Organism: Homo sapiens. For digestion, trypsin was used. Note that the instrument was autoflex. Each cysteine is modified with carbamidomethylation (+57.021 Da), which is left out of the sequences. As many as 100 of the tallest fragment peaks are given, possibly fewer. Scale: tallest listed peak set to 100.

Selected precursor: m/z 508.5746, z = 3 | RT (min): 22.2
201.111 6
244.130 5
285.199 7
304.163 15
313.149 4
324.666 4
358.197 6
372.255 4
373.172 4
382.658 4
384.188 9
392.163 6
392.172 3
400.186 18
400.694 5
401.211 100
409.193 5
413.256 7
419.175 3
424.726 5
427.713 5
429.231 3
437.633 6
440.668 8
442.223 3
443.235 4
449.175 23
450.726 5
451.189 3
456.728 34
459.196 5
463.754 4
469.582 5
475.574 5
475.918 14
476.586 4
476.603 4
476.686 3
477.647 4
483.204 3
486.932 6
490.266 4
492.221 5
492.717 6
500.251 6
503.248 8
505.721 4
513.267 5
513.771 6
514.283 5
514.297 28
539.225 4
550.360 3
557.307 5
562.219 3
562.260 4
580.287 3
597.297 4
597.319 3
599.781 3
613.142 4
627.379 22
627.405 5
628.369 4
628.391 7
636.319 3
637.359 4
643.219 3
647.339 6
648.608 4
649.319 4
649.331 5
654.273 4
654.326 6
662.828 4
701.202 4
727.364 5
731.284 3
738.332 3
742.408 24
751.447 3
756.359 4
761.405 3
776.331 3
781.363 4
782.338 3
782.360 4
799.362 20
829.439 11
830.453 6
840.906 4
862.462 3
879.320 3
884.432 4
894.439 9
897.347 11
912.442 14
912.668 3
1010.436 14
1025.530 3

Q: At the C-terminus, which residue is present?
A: Arginine, R.

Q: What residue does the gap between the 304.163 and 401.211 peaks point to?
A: Gap 97.048: proline (P), residue mass 97.053.

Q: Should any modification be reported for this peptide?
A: Yes, modified as follows: phosphorylation on S4.

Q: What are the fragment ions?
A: 304.163: y2; 401.211: y3; 201.111: y3²⁺; 514.297: y4; 627.379: y5; 742.408: y6; 829.439: y7; 285.199: b2; 413.256: b3; 897.347: b7; 449.175: b7²⁺; 1010.436: b8; 505.721: b8²⁺; 562.260: b9²⁺; 384.188: y3-NH3; 597.319: b5-H3PO4; 382.658: b6-H2O²⁺; 799.362: b7-H3PO4; 879.320: b7-H2O; 400.186: b7-H3PO4²⁺; 440.668: b7-NH3²⁺; 912.442: b8-H3PO4; 456.728: b8-H3PO4²⁺; 1025.530: b9-H3PO4; 513.267: b9-H3PO4²⁺; 475.918: prec-H3PO4³⁺; 429.231: internal SDLI; 513.771: b9-H3PO4²⁺ M+1

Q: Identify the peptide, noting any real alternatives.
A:
  RKQS(ph)DSDLIPER (prob. 0.98)